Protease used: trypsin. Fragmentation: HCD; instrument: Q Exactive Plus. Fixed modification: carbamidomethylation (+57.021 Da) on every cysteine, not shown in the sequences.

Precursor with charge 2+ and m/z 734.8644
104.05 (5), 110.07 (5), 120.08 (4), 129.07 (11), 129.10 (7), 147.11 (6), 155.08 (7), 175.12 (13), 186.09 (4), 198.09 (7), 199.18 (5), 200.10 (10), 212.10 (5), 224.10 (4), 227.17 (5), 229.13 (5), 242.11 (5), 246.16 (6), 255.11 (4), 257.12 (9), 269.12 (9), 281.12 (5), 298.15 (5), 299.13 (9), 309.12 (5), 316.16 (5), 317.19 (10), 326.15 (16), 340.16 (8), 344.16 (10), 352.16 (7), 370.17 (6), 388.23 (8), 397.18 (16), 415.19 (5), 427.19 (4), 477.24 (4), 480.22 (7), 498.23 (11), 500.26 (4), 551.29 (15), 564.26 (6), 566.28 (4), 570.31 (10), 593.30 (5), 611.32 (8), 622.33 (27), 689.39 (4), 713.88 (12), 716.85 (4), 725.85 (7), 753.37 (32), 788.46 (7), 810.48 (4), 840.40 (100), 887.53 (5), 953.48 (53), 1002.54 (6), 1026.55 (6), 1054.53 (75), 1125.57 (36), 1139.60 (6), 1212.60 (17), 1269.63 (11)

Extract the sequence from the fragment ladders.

Taking the precursor at m/z 734.8644 with its charge of 2+, we get a neutral mass of 1467.714 Da.

y ions, from the C-terminus, starting at water plus a proton (19.018):
y1 175.12: +156.10 = R
y2 246.16: +71.04 = A
y3 317.19: +71.03 = A
y4 388.23: +71.04 = A
y5 551.29: +163.06 = Y
y6 622.33: +71.04 = A
y7 753.37: +131.04 = M
y8 840.40: +87.03 = S
y9 953.48: +113.08 = L/I
y10 1054.53: +101.05 = T
y11 1125.57: +71.04 = A
y12 1212.60: +87.03 = S
y13 1269.63: +57.03 = G
Beyond the last y ion, up to the whole peptide (MH+): 199.09 = possibly A + Q (order not shown)

Start at 1.007 (a proton) and follow the b series from the N-terminus:
b? 129.07: +128.06 = possibly Q, or A + G (order not shown)
b? 200.10: +71.03 = A
b? 257.12: +57.02 = G
b? 344.16: +87.04 = S
b? 415.19: +71.03 = A

That gives <gap 128.06>AGSATLSMAYAAAR; these steps do not settle the rest. L stands for leucine or isoleucine, which have the same mass.

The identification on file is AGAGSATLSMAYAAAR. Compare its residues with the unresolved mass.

128.06: AG, 128.059 by calculation
Peptide mass: 1467.714 Da (calculated).

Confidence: high, 99%
Assigned peaks: 104.05 -> M immonium | 129.07 -> b2 | 175.12 -> y1 | 186.09 -> internal GAG | 200.10 -> b3 | 229.13 -> y2-NH3 | 246.16 -> y2 | 257.12 -> b4 | 316.16 -> a5 | 317.19 -> y3 | 326.15 -> b5-H2O | 344.16 -> b5 | 388.23 -> y4 | 397.18 -> b6-H2O | 415.19 -> b6 | 477.24 -> y9++ | 498.23 -> b7-H2O | 551.29 -> y5 | 611.32 -> b8-H2O | 622.33 -> y6 | 725.85 -> precursor-H2O++ | 753.37 -> y7 | 840.40 -> y8 | 953.48 -> y9 | 1054.53 -> y10 | 1125.57 -> y11 | 1212.60 -> y12 | 1269.63 -> y13